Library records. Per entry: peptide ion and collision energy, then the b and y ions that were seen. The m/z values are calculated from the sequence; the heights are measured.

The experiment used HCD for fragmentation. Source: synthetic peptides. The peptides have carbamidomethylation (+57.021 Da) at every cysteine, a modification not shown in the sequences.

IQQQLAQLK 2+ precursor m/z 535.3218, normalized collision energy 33
147.113  67% (y1)
242.150  65% (b2)
260.197  42% (y2)
370.208  15% (b3)
388.255  28% (y3)
459.293  74% (y4)
478.780  7% (y8++)
572.377  51% (y5)
700.435  41% (y6)
828.494  100% (y7)
956.552  17% (y8)

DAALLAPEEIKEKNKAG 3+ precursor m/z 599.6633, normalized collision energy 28
187.071  32% (b2)
258.108  57% (b3)
275.171  1% (y3)
371.193  22% (b4)
389.214  2% (y4)
484.277  7% (b5)
517.309  1% (y5)
555.314  2% (b6)
573.312  2% (y10++)
621.838  67% (y11++)
646.352  2% (y6)
657.357  80% (y12++)
704.888  1% (b13++)
713.899  100% (y13++)
770.441  37% (y14++)
774.447  3% (y7)
805.959  23% (y15++)
887.531  1% (y8)
1242.669  3% (y11)